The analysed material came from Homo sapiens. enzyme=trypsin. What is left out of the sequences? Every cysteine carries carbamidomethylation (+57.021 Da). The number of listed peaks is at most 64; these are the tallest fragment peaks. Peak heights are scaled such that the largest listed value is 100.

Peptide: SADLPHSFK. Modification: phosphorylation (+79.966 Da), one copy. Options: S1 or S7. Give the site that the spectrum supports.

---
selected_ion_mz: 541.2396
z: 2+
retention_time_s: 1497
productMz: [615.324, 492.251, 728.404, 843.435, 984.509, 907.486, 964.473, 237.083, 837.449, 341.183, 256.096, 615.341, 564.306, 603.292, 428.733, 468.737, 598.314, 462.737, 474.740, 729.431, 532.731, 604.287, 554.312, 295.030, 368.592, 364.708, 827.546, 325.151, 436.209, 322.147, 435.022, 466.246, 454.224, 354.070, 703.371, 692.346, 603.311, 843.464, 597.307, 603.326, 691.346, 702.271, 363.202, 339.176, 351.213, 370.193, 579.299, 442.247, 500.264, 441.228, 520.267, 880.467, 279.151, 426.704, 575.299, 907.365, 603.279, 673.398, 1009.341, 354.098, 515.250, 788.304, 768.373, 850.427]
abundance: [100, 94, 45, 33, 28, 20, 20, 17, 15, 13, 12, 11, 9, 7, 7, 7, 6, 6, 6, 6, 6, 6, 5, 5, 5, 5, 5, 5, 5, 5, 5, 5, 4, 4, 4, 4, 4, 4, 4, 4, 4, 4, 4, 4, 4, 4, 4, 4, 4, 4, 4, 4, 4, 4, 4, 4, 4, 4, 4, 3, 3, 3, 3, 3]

The position is S1, as in S(+79.97)ADLPHSFK. Ion evidence (y5 at 615.324, y6 at 728.404 and y7 at 843.435) fits S1, not S7.

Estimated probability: 99%
Annotation: 615.324 is y5, 728.404 is y6 +L, 364.708 is y6(2+), 843.435 is y7 +D, 354.070 is b3 +S(+79.97)AD, 788.304 is b7, 363.202 is y3-H2O, 500.264 is y4-H2O, 603.292 is b6-H3PO4, 492.251 is parent-H3PO4(2+), 532.731 is parent-NH3(2+)